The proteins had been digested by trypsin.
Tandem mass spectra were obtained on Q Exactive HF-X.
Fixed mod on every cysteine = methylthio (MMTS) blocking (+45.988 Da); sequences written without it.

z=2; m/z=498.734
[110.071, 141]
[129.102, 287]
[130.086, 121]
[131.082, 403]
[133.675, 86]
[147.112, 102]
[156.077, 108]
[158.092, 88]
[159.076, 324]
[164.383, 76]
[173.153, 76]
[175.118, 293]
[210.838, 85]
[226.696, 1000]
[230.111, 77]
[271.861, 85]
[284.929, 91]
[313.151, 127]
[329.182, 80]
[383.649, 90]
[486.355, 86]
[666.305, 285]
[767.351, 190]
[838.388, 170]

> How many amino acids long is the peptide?
9 residues long.

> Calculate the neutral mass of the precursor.
By the relation M = (m/z − 1.00728) × 2, M is 995.453 Da.

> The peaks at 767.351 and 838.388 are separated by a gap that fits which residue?
They sit 71.037 apart, and that matches alanine (A) (residue mass 71.037).

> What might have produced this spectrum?
SAATCLQTR 0.99

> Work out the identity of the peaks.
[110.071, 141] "?"
[129.102, 287] "?"
[130.086, 121] "?"
[131.082, 403] "a2+"
[133.675, 86] "?"
[147.112, 102] "?"
[156.077, 108] "?"
[158.092, 88] "y1-NH3+"
[159.076, 324] "b2+"
[164.383, 76] "?"
[173.153, 76] "?"
[175.118, 293] "y1+"
[210.838, 85] "?"
[226.696, 1000] "?"
[230.111, 77] "b3+"
[271.861, 85] "?"
[284.929, 91] "?"
[313.151, 127] "b4-H2O+"
[329.182, 80] "?"
[383.649, 90] "?"
[486.355, 86] "?"
[666.305, 285] "y5+"
[767.351, 190] "y6+"
[838.388, 170] "y7+"

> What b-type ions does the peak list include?
b2 and b3.

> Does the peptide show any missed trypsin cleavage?
None present.

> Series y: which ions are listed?
y1, y5, y6 and y7.

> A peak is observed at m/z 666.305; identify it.
What appears at m/z 666.305 is y5+, namely the last 5 residues (CLQTR), charge 1+.